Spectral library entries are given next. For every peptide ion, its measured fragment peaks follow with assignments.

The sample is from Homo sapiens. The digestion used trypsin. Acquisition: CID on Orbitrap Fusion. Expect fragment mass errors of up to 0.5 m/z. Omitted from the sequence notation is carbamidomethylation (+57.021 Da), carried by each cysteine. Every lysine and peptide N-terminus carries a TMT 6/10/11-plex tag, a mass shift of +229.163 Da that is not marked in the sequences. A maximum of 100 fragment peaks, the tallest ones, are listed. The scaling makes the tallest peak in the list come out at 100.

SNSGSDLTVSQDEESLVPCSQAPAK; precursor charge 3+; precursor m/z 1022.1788
376.36 3 y(1)
473.26 2
535.87 1
544.49 44 y(3)
545.42 9 y(3) isotope
546.21 1
585.37 1
589.27 2
593.78 3
615.52 6 y(4)
616.43 2 y(4) isotope
634.26 2
658.25 2
659.19 1
676.37 1
694.15 1
743.50 1
768.56 1
771.34 4
772.37 2
775.93 1
789.38 2
790.30 1
792.39 2
812.19 2
827.66 1
828.69 3
830.62 4 y(6)
840.06 3 b(14)++
849.71 1
857.66 1
862.82 1
870.47 2
874.59 5 b(15)-H2O++
875.35 2
883.73 4 b(15)++
888.44 11
889.45 6
890.51 5
891.45 3
892.82 3
893.44 2
917.31 1
919.83 1
922.37 4
926.48 1
928.97 2
930.23 2
931.21 43 b(16)-H2O++
932.10 7
940.17 16 b(16)++
941.07 3
959.92 1
964.50 4
971.54 1
972.81 7
973.60 30 b(8)-H2O or y(7)-NH3
975.66 2
976.89 1
978.80 3
980.66 11 b(17)-H2O++
981.66 7
982.76 2
987.87 3
988.65 9
989.76 96 b(17)++
990.66 22
991.65 6
992.53 2
995.57 3
996.35 2
998.08 1
1000.89 2
1004.60 4
1005.67 2
1006.66 2
1013.73 1
1086.74 3
1087.64 100 y(8)
1088.63 54 y(8) isotope
1089.59 19
1090.57 35 b(9)
1091.61 12 b(9) isotope
1092.60 4
1144.31 1
1177.56 2 b(10)
1182.13 1
1186.71 10 y(9)
1187.71 5 y(9) isotope
1188.53 1
1252.44 1
1258.73 1
1261.41 20 b(22)++
1262.16 7
1345.68 2
1878.92 1 b(16)
1880.10 1 b(16) isotope
1977.95 7 b(17)
1979.01 12
1980.01 4
Confidence: almost certain

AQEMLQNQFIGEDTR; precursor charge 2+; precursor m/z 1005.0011
546.14 10
558.31 22 b(3)
576.36 11
577.26 12 y(5)
578.31 9
646.63 10
657.42 13
660.26 14
689.35 19 b(4)
690.40 15 y(6)
731.57 12
744.30 12
757.53 10
766.78 10
802.62 22 b(5)
807.48 14
816.54 9
830.04 12
836.31 9
838.79 11
843.18 11
875.43 10
884.88 14
899.98 20
902.76 11
910.06 13
929.35 10
930.56 28 b(6)
931.53 12 b(6) isotope
933.61 10
935.61 22
938.67 12
948.61 9
951.62 30
959.42 29
962.59 20
963.84 13
965.39 13 y(8)
966.30 10
972.27 21
973.30 26
974.47 25
976.35 11
978.41 12
980.67 36
981.78 15
982.79 46
983.83 32
985.01 25
987.79 11
989.00 34
995.90 13
996.70 46
1067.47 9
1074.43 37
1075.55 23
1079.69 20 y(9)
1092.71 13
1097.25 14
1100.17 10
1109.70 9
1117.89 10
1134.32 12
1141.66 12
1159.90 12
1164.79 18
1172.52 30 b(8)
1173.49 12 b(8) isotope
1175.82 16
1190.50 15
1194.70 18
1207.62 20 y(10)
1208.53 12 y(10) isotope
1238.58 13
1254.21 15
1291.67 10
1302.03 11
1313.36 100
1314.32 29
1319.67 41 b(9)
1320.70 26 y(11)
1321.68 16 y(11) isotope
1432.85 27 b(10)
1433.84 32
1452.19 11
1453.72 10
1454.76 11
1472.58 9
1489.79 10 b(11)
1581.82 10
1616.86 14
1619.03 12
1708.87 14 y(14)
1733.90 82 b(13)
1735.05 30 b(13) isotope
1779.70 10
1851.10 13
1851.97 16
1852.91 20
1853.97 13
Confidence: almost certain

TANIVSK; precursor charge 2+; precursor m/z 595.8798
186.18 10
230.27 100
231.20 6
303.25 7 a(1)
331.32 26 b(1)
332.14 6
367.24 24
374.43 9
376.27 25 y(1)
377.40 6 y(1) isotope
402.23 14 b(2)
403.11 7
442.36 5
459.02 5
463.35 47 y(2)
464.31 11 y(2) isotope
465.13 5
474.48 5
488.34 8 a(3)
516.30 45 b(3)
517.35 29
518.64 10
525.39 5
533.96 7
537.35 10
542.57 10
545.57 11
559.45 11
560.37 17
561.42 9
562.42 84 y(3)
563.50 41 y(3) isotope
564.35 10
565.23 17
568.39 5
569.34 11
570.29 8
571.29 5
572.24 7
573.34 5
574.31 84
575.18 36
576.72 18
577.59 24
578.51 36
579.34 6
580.13 14
581.23 15
582.36 14
583.17 15
584.16 15
585.15 14
587.13 95 p-H2O++
587.94 43
589.07 10
589.78 27
601.48 15
602.36 6
618.38 7
629.43 48 b(4)
630.50 21 b(4) isotope
633.26 8
637.40 5
640.63 6
645.32 8
674.51 5
675.50 22 y(4)
676.69 20
684.26 5
691.00 5
700.48 6 a(5)
701.47 8
712.40 8
728.51 53 b(5)
729.52 22 b(5) isotope
742.21 11
758.14 9
774.03 6
789.51 43 y(5)
790.58 18 y(5) isotope
815.57 19 b(6)
816.62 15
833.65 12
834.54 8
843.76 5
860.56 48 y(6)
861.55 31 y(6) isotope
960.91 5
961.68 21
962.63 12
998.68 5
1015.68 7
1016.72 7
1019.70 5
1032.68 33
1033.67 76
1034.67 49
1035.76 29
1036.69 50
1037.66 27
Confidence: almost certain

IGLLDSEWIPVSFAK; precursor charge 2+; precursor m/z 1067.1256
343.23 4 b(1)
376.35 8 y(1)
377.24 2 y(1) isotope
400.37 5 b(2)
401.34 1 b(2) isotope
447.41 6 y(2)
485.39 4 a(3)
513.39 10 b(3)
514.37 4 b(3) isotope
594.45 4 y(3)
595.34 2
598.52 2 a(4)
626.52 8 b(4)
627.49 3 b(4) isotope
648.52 1
681.44 12 y(4)
682.51 5 y(4) isotope
726.14 2
741.54 50 b(5)
742.55 22 b(5) isotope
743.55 2
780.66 2 y(5)
828.52 4 b(6)
829.63 3
859.49 4
860.66 2
861.63 3
876.75 5
877.60 100 y(6)
878.60 70 y(6) isotope
879.58 11
911.34 2
929.70 3 a(7)
930.61 2
931.58 1
939.61 3 b(7)-H2O
940.57 1
957.62 22 b(7)
958.62 18
959.53 3
964.64 2
966.08 4
988.87 2
989.61 3
990.62 17 y(7)
991.67 13 y(7) isotope
992.67 3
1048.59 2
1049.77 2
1058.62 3
1098.82 2
1099.68 1
1115.72 5 a(8)
1116.78 5
1117.71 2
1143.74 29 b(8)
1144.69 34
1145.57 3
1161.88 1
1176.79 17 y(8)
1177.77 16 y(8) isotope
1178.74 1
1228.79 3 a(9)
1229.77 5
1230.69 1
1238.79 2 b(9)-H2O
1256.80 56 b(9)
1257.78 62
1258.84 11
1264.93 2
1273.37 2
1305.83 3 y(9)
1306.77 5
1354.87 1
1374.94 1
1392.89 27 y(10)
1393.89 40
1394.90 7
1395.85 1
1452.88 4 b(11)
1453.87 6
1454.96 3
1507.91 8 y(11)
1508.92 12
1509.87 2
1541.01 2
1621.01 3 y(12)
1621.96 6
1670.00 2
1735.23 1
1759.07 2
1760.05 1
1791.02 2 y(14)
1792.10 7
1792.98 1
1905.10 2
1976.35 4
1977.21 5
1978.17 3
1980.35 2
Confidence: almost certain